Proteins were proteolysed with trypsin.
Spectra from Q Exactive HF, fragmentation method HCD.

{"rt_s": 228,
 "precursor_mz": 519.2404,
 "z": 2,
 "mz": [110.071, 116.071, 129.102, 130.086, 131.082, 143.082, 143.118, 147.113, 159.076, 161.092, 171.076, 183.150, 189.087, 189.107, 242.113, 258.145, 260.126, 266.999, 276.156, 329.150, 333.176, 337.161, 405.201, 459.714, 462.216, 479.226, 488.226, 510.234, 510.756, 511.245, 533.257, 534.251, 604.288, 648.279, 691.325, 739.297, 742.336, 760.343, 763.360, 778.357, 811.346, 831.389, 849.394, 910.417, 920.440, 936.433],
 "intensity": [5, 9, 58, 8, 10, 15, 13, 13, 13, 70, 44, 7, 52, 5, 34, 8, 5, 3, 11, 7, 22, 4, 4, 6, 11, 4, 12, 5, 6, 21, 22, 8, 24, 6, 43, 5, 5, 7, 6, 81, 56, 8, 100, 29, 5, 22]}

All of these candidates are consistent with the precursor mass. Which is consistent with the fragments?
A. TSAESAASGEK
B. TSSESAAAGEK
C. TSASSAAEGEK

C, i.e. TSASSAAEGEK. Matched b and y ions: 8 for A, 6 for B and 12 for C.

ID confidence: 99%
Fragment matches:
mz,ion
849.39,y9
778.36,y8
161.09,a2
129.10,y1-H2O
189.09,b2
171.08,b2-H2O
691.33,y7
242.11,b3-H2O
604.29,y6
936.43,y10
533.26,y5
333.18,y3
143.08,internal AA
147.11,y1
159.08,internal SA
276.16,y2
462.22,y4
131.08,internal SA-CO
130.09,y1-NH3
831.39,y9-H2O
258.15,y2-H2O
760.34,y8-H2O
329.15,b4-H2O
459.71,y10-H2O(2+)
260.13,b3
510.23,precursor-H2O(2+)
337.16,y7-H2O(2+)
Probable second peptide in the scan: KVYNEEEK (2+, m/z 519.76): y5 648.28, b6 763.36, y6 811.35, y7 910.42